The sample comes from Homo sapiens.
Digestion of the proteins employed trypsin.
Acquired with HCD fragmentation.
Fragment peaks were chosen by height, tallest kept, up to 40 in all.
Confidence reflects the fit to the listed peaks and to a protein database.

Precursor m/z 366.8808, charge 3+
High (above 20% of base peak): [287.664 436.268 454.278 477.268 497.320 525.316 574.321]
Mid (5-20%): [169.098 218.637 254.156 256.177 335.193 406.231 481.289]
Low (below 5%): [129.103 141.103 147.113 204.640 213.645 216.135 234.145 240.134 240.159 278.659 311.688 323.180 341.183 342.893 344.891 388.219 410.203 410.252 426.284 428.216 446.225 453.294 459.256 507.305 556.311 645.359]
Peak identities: y1 +K at 147.113, y2 +S at 234.145, y3 +T at 335.193, y4 +A at 406.231, y5 +A at 477.268, y6 +P at 574.321, y6++ at 287.664, y7 +A at 645.359, y7++ at 323.180, b2 +RV at 256.177, b4 +PT at 454.278, b5 +A at 525.316, b6++ +P at 311.688, y1-H2O at 129.103, y2-H2O at 216.135, y4-H2O at 388.219, y5-H2O at 459.256, y6-H2O at 556.311, y6-H2O++ at 278.659, b4-H2O at 436.268, b4-H2O++ at 218.637, b5-H2O at 507.305, b5-H2O++ at 254.156, a4 at 426.284, a5 at 497.320, int(AP-CO) at 141.103, int(AP) at 169.098, int(APA) at 240.134, int(TAPA) at 341.183, int(PAATS) at 428.216
Likeliest peptide: RVPTAPAATSK, probability 0.99
Mods: none
Formula: C47H83N15O15
Precursor error: +1.1 ppm
Cleavages seen: 8 of 10
Protein: G2/mitotic-specific cyclin-B1 (CCNB1, P14635)
Position in protein: 26-36
Measured neutral mass: 1097.621 Da
Stretches of unproven order: R1-V2, P3-T4